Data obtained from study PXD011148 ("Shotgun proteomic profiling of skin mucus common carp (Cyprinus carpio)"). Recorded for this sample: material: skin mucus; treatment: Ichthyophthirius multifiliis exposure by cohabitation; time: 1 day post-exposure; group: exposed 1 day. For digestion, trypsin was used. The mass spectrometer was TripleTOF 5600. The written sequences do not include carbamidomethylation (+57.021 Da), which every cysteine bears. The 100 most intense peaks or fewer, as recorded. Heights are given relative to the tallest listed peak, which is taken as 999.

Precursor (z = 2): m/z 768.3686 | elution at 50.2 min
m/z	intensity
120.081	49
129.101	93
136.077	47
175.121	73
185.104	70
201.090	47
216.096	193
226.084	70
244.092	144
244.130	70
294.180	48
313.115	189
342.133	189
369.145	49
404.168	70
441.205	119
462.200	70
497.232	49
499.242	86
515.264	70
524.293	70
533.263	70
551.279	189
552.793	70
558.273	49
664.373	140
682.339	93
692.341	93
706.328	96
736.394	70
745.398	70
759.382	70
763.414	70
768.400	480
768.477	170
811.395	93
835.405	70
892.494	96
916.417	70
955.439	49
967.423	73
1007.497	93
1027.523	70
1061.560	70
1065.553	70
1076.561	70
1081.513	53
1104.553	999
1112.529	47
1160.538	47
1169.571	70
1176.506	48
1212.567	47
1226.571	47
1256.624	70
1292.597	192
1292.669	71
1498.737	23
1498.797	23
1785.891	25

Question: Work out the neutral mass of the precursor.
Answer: Neutral mass: 1534.723 Da; formula: (m/z − 1.00728) × 2.

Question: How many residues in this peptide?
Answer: 13 residues in total.

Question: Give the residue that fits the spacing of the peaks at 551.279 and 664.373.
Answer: A gap of 113.094 fits leucine or isoleucine (L/I), residue mass 113.084.

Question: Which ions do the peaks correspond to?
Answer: 294.180 = y2 +FK | 551.279 = y4 +QE | 664.373 = y5 +I | 892.494 = y7 +EV | 1007.497 = y8 +D | 1104.553 = y9 +P | 552.793 = y9 2+ | 244.092 = b2 +NE | 129.101 = y1-H2O | 533.263 = y4-H2O | 226.084 = b2-H2O | 313.115 = b3-H2O | 967.423 = b9-H2O | 216.096 = a2 | 682.339 = int(PDEVIQ) | 120.081 = imm F

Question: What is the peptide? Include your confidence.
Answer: {"NESTPDEVIQEFK": "99%"}